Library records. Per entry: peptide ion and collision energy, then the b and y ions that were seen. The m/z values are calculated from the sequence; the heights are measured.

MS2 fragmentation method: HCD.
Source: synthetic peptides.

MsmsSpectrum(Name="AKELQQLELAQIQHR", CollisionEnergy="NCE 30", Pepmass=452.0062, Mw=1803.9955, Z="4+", m_z=[156.593, 175.119, 200.139, 277.164, 285.666, 312.178, 329.182, 332.186, 341.193, 349.695, 376.712, 433.254, 440.236, 442.266, 470.759, 497.775, 553.320, 554.317, 570.325, 618.346, 681.379, 682.376, 683.390, 698.383, 752.416, 811.467, 865.500, 940.510, 994.543], intensity=[1, 40, 21, 8, 18, 42, 23, 17, 24, 10, 72, 65, 90, 22, 1, 54, 100, 63, 28, 6, 86, 37, 11, 30, 80, 5, 24, 2, 10], ann=["y2^2", "y1", "b2", "y4^2", "b5^2", "y2", "b3", "y8^3", "y5^2", "b6^2", "y6^2", "y7^2", "y3", "b4", "b8^2", "y8^2", "y4", "y9^2", "b5", "y10^2", "y5", "y11^2", "b12^2", "b6", "y6", "b7", "y7", "b8", "y8"])

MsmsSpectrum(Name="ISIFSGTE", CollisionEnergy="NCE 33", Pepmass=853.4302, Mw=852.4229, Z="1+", m_z=[148.060, 201.123, 249.108, 306.130, 314.207, 393.162, 461.276, 540.230], intensity=[40, 100, 52, 25, 52, 50, 12, 55], ann=["y1", "b2", "y2", "y3", "b3", "y4", "b4", "y5"])

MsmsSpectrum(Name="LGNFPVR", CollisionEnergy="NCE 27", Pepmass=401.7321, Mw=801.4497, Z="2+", m_z=[171.113, 175.119, 259.658, 274.187, 285.156, 316.679, 371.240, 432.224, 518.309, 632.352, 689.373], intensity=[19, 10, 2, 4, 20, 1, 63, 3, 31, 47, 100], ann=["b2", "y1", "y4^2", "y2", "b3", "y5^2", "y3", "b4", "y4", "y5", "y6"])

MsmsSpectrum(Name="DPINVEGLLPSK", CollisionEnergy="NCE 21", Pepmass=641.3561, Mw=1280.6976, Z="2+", m_z=[213.087, 326.171, 331.198, 440.214, 444.282, 535.316, 539.282, 583.843, 614.387, 668.325, 743.430, 838.430, 842.498, 951.515, 956.541, 1069.625], intensity=[20, 30, 100, 30, 30, 10, 40, 20, 30, 20, 70, 30, 40, 60, 90, 10], ann=["b2", "b3", "y3", "b4", "y4", "y10^2", "b5", "y11^2", "y6", "b6", "y7", "b8", "y8", "b9", "y9", "y10"])

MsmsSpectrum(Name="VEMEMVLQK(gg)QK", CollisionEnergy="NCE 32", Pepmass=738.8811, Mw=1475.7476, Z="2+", m_z=[147.113, 229.118, 275.171, 360.159, 489.201, 517.309, 620.242, 645.368, 719.310, 758.452, 857.520, 988.561, 1117.603, 1248.644], intensity=[17, 100, 9, 21, 24, 39, 10, 22, 10, 81, 55, 64, 45, 40], ann=["y1", "b2", "y2", "b3", "b4", "y3", "b5", "y4", "b6", "y5", "y6", "y7", "y8", "y9"])